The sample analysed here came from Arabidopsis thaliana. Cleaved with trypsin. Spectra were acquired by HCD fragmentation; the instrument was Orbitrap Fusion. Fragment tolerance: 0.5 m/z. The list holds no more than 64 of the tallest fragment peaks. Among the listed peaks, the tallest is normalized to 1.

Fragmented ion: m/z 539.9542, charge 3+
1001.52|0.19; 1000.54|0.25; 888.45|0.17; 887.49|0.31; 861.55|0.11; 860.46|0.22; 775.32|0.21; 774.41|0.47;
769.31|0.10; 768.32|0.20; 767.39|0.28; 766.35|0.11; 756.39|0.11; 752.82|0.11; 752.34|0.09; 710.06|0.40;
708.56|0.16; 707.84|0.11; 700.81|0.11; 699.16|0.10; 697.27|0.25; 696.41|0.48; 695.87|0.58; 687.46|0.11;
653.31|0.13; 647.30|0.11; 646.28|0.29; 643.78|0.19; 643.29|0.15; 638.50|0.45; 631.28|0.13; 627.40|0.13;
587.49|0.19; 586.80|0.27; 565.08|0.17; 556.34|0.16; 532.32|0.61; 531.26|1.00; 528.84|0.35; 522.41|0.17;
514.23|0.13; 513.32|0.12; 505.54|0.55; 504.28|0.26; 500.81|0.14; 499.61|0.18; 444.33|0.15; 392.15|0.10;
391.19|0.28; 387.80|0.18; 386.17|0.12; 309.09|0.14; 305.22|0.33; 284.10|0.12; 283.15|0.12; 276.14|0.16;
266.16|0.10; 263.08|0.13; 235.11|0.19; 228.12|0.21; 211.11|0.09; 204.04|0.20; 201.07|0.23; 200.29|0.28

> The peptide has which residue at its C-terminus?
That is lysine (K).

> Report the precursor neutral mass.
By the relation M = (m/z − 1.00728) × 3, M is 1616.841 Da.

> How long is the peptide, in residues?
Number of residues: 14.

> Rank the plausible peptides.
NLDFQLIKDPETGK, 99%

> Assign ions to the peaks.
531.26 [y_5]; 695.87 [y_12++]; 774.41 [y_7]; 638.50 [y_11++]; 305.22 [y_3]; 887.49 [y_8]; 646.28 [y_6]; 1000.54 [y_9]; 228.12 [b_2]; 775.32 [y_7 isotope]; 204.04 [y_2]; 1001.52 [y_9 isotope]; 387.80 [y_7++]; 565.08 [y_10++]; 888.45 [y_8 isotope]; 444.33 [y_8++]; 514.23 [y_5-NH3]; 707.84 [b_12++]; 647.30 [y_6 isotope]; 266.16 [y_5++]; 752.34 [y_13++]; 211.11 [b_2-NH3]